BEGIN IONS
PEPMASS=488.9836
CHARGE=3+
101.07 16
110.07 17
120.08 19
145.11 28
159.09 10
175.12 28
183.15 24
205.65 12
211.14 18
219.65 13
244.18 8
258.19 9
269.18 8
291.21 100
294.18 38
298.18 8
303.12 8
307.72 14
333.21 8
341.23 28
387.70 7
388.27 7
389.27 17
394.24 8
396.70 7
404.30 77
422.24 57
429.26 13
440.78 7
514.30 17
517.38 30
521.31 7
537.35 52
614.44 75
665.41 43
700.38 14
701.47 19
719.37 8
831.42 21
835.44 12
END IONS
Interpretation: (+144.10)-VPPVQVSPLIK(+144.10) - high, 99%
Modifications: an iTRAQ 4-plex tag on the N-terminus and an iTRAQ 4-plex tag on K11 | Chemical formula: C64[13C]6H121N15[15N]2O16 | Calculated monoisotopic mass: 1463.9319 Da | Error: -2.0 ppm | Intensity explained: 71% | From protein: ATP synthase F(0) complex subunit e, mitochondrial (Atp5me, Q06185) | Location: 2-12 | Species: Mus musculus | Residues the ladder does not order: P3-V4
What each peak is: 101.07 (imm(Q)); 145.11 (cleaved tag); 183.15 (internal-PL-CO); 211.14 (internal-PL); 244.18 (b1); 291.21 (y1); 294.18 (internal-PPV); 298.18 (internal-SPL); 307.72 (y4 2+); 341.23 (b2); 404.30 (y2); 422.24 (internal-PPVQ); 517.38 (y3); 521.31 (internal-PPVQV); 537.35 (b4); 614.44 (y4); 665.41 (b5); 701.47 (y5)

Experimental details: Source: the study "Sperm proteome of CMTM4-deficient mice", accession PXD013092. The sample derives from Mus musculus. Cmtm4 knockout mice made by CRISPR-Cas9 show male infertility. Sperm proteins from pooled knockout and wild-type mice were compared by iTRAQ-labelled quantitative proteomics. Sample conditions: material: sperm; itraq mix: Cmtm4 knockout and wild type. Enzyme used for proteolysis: trypsin. The mass spectrometer used for acquisition was Q Exactive.